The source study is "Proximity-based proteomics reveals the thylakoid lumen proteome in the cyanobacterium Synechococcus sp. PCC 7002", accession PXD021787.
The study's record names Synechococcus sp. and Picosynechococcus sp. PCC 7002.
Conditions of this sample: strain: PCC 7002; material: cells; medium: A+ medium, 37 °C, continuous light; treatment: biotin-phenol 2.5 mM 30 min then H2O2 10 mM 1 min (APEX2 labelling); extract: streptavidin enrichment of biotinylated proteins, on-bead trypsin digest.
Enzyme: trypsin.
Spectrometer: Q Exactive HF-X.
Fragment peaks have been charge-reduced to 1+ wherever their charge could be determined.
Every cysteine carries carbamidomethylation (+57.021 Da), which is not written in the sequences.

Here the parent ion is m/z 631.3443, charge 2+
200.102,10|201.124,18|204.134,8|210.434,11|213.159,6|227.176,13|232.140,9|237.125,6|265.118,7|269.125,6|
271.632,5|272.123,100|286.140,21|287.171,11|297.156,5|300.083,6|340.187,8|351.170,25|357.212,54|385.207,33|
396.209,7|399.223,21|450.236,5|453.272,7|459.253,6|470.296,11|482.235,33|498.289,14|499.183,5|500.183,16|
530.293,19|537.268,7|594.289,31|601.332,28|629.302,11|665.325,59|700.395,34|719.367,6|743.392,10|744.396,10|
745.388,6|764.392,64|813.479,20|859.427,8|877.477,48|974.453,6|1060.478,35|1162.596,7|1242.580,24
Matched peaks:
204.134	y(2)
213.159	internal IV
227.176	internal II
272.123	b(3)
286.140	internal GDI
287.171	y(3)-CH4SO
351.170	y(3)
357.212	a(4)
385.207	b(4)
399.223	internal GDII
450.236	y(4)
470.296	a(5)
498.289	b(5)
530.293	y(6)-CH4SO
537.268	y(5)
594.289	y(6)
601.332	y(7)-CH4SO
665.325	y(7)
700.395	y(8)-CH4SO
764.392	y(8)
813.479	y(9)-CH4SO
877.477	y(9)
ID: VGDIIVAGSVM[Oxidation]GK - very strong
Modifications: oxidation on M11 | Theoretical neutral mass: 1260.6748 Da | Mass error: -0.6 ppm | Bond coverage: 9 of 12 | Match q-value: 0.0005 | From protein: Translation initiation factor IF-2 (infB, B1XI09) | Protein positions: 676-688 | Order not fixed by the main ion series: V1-D3, G12-K13